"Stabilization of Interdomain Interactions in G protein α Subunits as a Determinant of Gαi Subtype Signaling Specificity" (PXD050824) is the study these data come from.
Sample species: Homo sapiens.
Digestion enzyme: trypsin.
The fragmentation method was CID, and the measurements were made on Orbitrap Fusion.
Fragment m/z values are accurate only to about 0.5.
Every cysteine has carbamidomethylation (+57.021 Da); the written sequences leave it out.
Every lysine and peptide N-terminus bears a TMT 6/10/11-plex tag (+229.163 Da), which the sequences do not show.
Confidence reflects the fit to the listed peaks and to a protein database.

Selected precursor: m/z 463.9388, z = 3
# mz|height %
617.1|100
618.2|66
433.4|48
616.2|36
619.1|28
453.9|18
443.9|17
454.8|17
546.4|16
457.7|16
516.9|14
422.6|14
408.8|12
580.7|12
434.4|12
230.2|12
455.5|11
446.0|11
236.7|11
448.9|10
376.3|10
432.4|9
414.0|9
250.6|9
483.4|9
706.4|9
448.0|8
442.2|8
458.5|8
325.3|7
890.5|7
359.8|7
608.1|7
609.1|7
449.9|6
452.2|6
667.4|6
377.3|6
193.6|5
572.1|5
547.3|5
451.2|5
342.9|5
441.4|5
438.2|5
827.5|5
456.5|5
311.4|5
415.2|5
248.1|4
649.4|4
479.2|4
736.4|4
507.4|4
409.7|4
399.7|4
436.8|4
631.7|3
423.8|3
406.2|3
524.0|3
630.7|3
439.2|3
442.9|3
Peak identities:
- 376.3: y1 +K
- 433.4: y2 +G
- 546.4: y3 +L
- 706.4: y4 +C
- 890.5: y6 +PS
- 446.0: y6 2+
- 250.6: b2 2+ +RN
- 342.9: b4 2+ +PS
- 422.6: b5 2+ +C
- 483.4: b2-NH3
- 414.0: b5-H2O 2+
- 434.4: y2 M+1
- 547.3: y3 M+1
Plausible peptides:
#1 RNPSCLGK: 0.99
Modifications: only the fixed ones
Formula: C53[13C]8H106N16[15N]2O16S
Calculated monoisotopic mass: 1388.7964 Da
Error: -1.3 ppm
Share of listed intensity explained: 22%
Source protein: Microtubule-actin cross-linking factor 1, isoforms 6/7 (MACF1, O94854)
Order not shown by the fragments: R1-N2, P3-S4